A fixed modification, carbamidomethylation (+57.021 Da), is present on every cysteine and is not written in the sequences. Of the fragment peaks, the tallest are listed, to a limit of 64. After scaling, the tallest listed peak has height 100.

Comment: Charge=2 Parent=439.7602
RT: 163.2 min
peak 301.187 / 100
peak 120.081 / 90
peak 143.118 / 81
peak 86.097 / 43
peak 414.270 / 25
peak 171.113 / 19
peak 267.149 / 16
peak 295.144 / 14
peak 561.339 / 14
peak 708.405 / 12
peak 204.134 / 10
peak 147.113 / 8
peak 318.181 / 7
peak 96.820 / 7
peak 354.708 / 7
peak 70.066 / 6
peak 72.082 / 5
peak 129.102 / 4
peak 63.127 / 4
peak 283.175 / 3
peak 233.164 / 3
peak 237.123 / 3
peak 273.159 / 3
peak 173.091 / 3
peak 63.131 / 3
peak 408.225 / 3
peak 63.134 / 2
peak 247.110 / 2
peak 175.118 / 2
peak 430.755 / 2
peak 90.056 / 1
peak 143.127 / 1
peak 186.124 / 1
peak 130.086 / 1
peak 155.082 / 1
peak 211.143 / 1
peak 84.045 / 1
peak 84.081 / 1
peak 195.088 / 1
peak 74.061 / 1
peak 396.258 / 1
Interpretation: GLFFIPGK
Match confidence: confident, 99%
PTMs: none | Elemental formula: C45H67N9O9 | Theoretical neutral mass: 877.5062 Da | Explained intensity: 91% | Cleavages seen: 6 of 7 | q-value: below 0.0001 | Neutral mass: 877.506 Da
Peak assignments: 147.11: y1, 204.13: y2, 301.19: y3, 414.27: y4, 561.34: y5, 708.41: y6, 354.71: y6 2+, 171.11: b2, 318.18: b3, 129.10: y1-H2O, 130.09: y1-NH3, 186.12: y2-H2O, 283.18: y3-H2O, 396.26: y4-H2O, 143.12: a2, 430.76: prec-H2O 2+, 155.08: int(PG), 211.14: int(IP), 267.15: int(FF-CO), 295.14: int(FF), 408.23: int(LFF), 70.07: imm P, 84.08: imm K-NH3, 86.10: imm L/I, 120.08: imm F

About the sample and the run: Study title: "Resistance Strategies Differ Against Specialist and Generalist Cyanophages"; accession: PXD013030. Conditions of this sample: organism: Synechococcus; treatment: cyanophage infection. The peptides come from proteins digested with trypsin. The spectra come from Q Exactive, and fragmentation was by HCD.